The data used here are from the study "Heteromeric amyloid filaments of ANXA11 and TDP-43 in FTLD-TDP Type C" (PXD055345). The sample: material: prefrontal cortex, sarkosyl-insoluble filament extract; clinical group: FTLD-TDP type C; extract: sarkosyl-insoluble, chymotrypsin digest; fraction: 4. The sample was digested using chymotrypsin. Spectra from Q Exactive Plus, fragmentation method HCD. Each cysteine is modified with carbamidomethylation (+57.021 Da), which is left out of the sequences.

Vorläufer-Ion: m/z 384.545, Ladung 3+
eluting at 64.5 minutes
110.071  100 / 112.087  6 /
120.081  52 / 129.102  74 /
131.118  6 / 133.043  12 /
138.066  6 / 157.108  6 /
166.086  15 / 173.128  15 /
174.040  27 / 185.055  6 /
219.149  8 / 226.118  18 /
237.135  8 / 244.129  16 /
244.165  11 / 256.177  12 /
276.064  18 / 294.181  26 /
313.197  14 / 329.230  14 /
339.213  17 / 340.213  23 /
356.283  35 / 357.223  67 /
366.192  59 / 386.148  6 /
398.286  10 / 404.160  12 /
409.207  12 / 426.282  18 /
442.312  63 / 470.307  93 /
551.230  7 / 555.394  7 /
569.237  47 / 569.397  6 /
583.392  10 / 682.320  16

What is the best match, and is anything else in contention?
RVTILCDKF (99%)

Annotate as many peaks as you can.
imm R-NH3 = 112.09; b2-NH3 2+ = 120.08; imm C(cam) = 133.04; y1 = 166.09; b2 = 256.18; y2 = 294.18; a3 = 329.23; b3-H2O = 339.21; b3 = 357.22; internal-CDK = 404.16; y3 = 409.21; a4 = 442.31; b4 = 470.31; y4-H2O = 551.23; a5 = 555.39; y4 = 569.24; b5 = 583.39; y5 = 682.32

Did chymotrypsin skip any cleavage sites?
Missed after L5; count 1.

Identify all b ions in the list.
b2, b3, b4 and b5.